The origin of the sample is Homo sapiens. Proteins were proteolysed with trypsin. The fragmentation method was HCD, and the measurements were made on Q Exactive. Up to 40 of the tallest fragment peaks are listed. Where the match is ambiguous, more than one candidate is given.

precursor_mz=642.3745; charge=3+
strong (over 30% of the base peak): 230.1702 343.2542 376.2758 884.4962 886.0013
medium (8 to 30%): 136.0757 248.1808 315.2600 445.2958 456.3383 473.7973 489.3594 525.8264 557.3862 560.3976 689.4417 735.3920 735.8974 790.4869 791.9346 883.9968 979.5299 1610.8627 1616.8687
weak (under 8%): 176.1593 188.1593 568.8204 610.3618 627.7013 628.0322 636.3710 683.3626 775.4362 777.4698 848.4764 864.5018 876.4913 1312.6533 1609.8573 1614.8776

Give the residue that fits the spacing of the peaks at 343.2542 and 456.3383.
Gap of 113.0841 observed, consistent with residue mass 113.0841 for leucine or isoleucine (L/I).

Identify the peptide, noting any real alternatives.
[+229.1629]-LITYGSDRTEALK[+229.1629]
Confidence: 99%

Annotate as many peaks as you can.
{"y1": 376.2758, "y2": 489.3594, "y3": 560.3976, "y4": 689.4417, "y5": 790.4869, "y6²⁺": 473.7973, "y11²⁺": 735.3920, "y12²⁺": 791.9346, "b1": 343.2542, "b2": 456.3383, "b3": 557.3862, "b5": 777.4698, "b6": 864.5018, "b7": 979.5299, "b10²⁺": 683.3626, "a1": 315.2600, "p-H2O³⁺": 636.3710, "immonium Y": 136.0757, "cleaved tag": 230.1702, "y11²⁺ 13C": 735.8974}

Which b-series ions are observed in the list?
b1, b2, b3, b5, b6, b7 and b10.

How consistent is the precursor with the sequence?
Calc. m/z 642.3751, error -1.0 ppm.